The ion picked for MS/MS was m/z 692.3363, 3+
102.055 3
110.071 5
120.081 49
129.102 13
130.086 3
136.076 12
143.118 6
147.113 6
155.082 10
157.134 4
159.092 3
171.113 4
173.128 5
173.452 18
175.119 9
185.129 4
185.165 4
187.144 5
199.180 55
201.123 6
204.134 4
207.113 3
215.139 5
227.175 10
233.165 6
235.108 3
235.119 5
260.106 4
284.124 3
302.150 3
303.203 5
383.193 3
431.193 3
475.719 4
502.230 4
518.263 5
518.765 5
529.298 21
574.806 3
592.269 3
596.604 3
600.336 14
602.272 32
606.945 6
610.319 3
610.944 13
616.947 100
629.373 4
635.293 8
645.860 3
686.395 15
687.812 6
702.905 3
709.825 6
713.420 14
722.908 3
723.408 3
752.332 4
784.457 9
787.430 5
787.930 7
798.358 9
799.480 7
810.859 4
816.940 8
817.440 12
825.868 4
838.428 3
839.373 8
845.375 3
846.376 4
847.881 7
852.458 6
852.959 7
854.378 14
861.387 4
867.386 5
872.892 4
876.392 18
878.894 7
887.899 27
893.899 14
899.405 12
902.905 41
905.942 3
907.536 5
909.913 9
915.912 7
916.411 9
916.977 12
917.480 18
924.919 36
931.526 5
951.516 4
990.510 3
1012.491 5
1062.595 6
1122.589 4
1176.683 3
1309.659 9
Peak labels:
175.119,y(1) +R
635.293,y(5)
798.358,y(6) +Y
899.405,y(7) +T
1012.491,y(8) +L
1309.659,y(11) +PSI
847.881,y(14)^2 +FE(ca)A
876.392,y(15)^2 +G
924.919,y(16)^2 +P
616.947,y(16)^3
227.175,b(2) +LI
839.373,y(14)-NH3^2
867.386,y(15)-H2O^2
915.912,y(16)-H2O^2
916.411,y(16)-NH3^2
199.180,a(2)
302.150,internal-PGF
120.081,imm(F)
136.076,imm(Y)
Candidate sequences:
  LIPGFEAPSILTYSMQNR, carrying a calcium ion in place of two protons (+37.947 Da) at an undetermined site - 0.90
Observed mass: 2073.987 Da

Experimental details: The study's record names Sulfurospirillum multivorans and Sulfurospirillum cavolei NBRC 109482. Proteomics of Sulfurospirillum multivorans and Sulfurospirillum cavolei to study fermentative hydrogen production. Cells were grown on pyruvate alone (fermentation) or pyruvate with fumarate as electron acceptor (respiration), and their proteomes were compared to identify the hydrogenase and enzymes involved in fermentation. Sample details: material: cells; extract: crude extract, short SDS gel cleanup. Protein cleavage by trypsin. Instrument and fragmentation method: Orbitrap Fusion, HCD.